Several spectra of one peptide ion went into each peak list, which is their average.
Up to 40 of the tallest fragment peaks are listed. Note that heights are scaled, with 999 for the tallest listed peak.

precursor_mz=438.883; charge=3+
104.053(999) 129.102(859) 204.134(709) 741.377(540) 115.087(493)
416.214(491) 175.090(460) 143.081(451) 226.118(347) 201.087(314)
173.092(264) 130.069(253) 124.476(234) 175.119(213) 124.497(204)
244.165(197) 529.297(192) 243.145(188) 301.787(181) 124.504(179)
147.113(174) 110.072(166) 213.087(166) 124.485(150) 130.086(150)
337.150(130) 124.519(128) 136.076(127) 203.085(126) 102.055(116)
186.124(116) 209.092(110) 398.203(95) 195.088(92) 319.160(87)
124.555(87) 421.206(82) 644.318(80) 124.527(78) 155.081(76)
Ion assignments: y1 147.11 | y2 204.13 | y3 319.16 | y4 416.21 | y5 529.30 | y6 644.32 | y7 741.38 | b2 203.09 | y1-H2O 129.10 | y1-NH3 130.09 | y2-H2O 186.12 | y4-H2O 398.20 | a2 175.09 | internal AE-CO 173.09 | internal AE 201.09 | internal PD 213.09 | internal NK 243.15 | immonium E 102.06 | immonium M 104.05
Candidate: MAENKPDLPDGK
P(correct): 99%
Close rivals: none in contention
Modified residues: none | Formula: C55H91N15O20S | Matched intensity: 61% | Cleavages seen: 8 of 11 | Source protein: Multifunctional conjugation protein TraI (traI, P14565)

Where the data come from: Material from Escherichia coli was analysed. Fragmentation mode: HCD.